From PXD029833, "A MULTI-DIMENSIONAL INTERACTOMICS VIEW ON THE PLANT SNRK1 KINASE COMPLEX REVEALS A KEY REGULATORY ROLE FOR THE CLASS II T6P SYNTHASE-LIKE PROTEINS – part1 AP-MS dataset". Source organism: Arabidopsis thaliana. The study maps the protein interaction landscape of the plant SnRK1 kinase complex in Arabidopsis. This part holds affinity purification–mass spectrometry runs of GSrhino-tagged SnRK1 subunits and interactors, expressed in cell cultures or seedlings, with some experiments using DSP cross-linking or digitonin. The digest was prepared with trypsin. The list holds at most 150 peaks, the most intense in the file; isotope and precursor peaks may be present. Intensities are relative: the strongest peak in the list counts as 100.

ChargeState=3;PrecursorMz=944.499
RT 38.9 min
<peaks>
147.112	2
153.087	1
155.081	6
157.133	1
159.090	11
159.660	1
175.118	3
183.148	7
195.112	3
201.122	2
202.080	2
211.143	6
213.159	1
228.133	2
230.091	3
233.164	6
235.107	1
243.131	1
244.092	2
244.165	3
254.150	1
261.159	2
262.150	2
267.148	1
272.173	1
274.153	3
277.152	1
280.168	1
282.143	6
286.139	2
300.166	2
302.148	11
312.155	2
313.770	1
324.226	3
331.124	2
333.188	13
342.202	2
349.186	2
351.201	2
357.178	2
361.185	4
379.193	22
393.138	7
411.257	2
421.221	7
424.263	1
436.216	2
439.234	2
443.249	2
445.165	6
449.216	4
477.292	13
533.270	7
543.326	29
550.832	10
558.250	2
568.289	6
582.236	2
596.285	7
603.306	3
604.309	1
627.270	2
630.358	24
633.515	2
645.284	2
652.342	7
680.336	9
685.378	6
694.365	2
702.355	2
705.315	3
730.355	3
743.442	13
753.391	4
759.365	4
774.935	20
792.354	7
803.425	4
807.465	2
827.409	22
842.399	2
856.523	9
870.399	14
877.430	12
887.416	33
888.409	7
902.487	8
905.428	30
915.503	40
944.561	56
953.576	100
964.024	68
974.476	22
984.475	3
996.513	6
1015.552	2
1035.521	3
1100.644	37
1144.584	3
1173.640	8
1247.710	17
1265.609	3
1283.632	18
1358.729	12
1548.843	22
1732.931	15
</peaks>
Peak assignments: y1 147.112; y2 333.188; y4 543.326; y5 630.358; y6 743.442; y7 856.523; y8 953.576; y8^2 477.292; y9 1100.644; y9^2 550.832; y10 1247.710; y13 1548.843; y13^2 774.935; y15 1732.931; y16^2 915.503; y17^2 964.024; b2 261.159; b7 705.315; b8 792.354; b9 905.428; b13 1283.632; b3-H2O 300.166; b9-H2O 887.416; b9-NH3 888.409; b10-H2O 984.475; b13-H2O 1265.609; a2 233.164; internal PG 155.081; internal LP-CO 183.148; internal PP 195.112; internal SL 201.122; internal SN 202.080; internal LP 211.143; internal LGG 228.133; internal NE 244.092; internal PPS 282.143; internal PGF 302.148; internal PLL 324.226; internal SNE 331.124; internal PPPS 379.193; internal PLLS 411.257; internal PPSPG 436.216; internal PGFF 449.216; internal PPPSPG 533.270; internal PGFFF 596.285; imm. W 159.090
Call: FLGGSNESLPPPSPGFFFPLLSPLWK (confident)
Mods: none | Chemical formula: C140H199N29O34 | Calculated monoisotopic mass: 2830.4734 Da | Matched intensity: 68% | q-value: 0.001 | Observed mass: 2830.475 Da